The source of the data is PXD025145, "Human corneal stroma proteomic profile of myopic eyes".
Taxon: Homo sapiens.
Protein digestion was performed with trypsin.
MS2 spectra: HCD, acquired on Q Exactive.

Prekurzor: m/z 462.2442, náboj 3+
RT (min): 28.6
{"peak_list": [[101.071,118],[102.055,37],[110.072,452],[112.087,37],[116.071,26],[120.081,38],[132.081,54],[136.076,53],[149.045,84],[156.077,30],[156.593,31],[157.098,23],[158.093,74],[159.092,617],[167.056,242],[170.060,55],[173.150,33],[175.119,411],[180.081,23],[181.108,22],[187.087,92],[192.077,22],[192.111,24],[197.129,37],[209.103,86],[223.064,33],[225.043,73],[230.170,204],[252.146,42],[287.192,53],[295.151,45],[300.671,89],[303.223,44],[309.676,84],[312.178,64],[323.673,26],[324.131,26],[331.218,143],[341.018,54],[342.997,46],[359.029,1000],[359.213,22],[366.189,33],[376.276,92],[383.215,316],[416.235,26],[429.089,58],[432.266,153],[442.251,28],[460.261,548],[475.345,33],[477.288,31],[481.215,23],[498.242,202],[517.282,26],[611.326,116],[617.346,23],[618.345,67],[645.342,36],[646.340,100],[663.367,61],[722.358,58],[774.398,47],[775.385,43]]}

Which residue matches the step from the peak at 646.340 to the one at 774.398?
Taking the difference yields 128.058, in agreement with glutamine (Q), residue mass 128.059.

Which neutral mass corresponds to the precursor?
1383.711 Da. Working: subtract the proton mass 1.00728 from the m/z, then multiply by 3.

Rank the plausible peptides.
(tmt)-TEWQLN(deam)AHR
Confidence in the match: 0.99

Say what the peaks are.
101.071	immonium Q
102.055	immonium E
110.072	immonium H
112.087	immonium R-NH3
156.593	y2++
158.093	y1-NH3
159.092	immonium W
175.119	y1
181.108	int AH-CO
192.111	y3++
209.103	int AH
230.170	whole tag
295.151	y2-NH3
303.223	a1
312.178	y2
324.131	int N(deam)AH
331.218	b1
366.189	y3-NH3
383.215	y3
432.266	a2
442.251	b2-H2O
460.261	b2
481.215	y4-NH3
498.242	y4
611.326	y5
618.345	a3
646.340	b3
722.358	y6-NH3
774.398	b4

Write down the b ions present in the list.
b1, b2, b3 and b4.

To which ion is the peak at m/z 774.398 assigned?
It is b4 at m/z 774.398: the first 4 residues (TEWQ), charge 1+.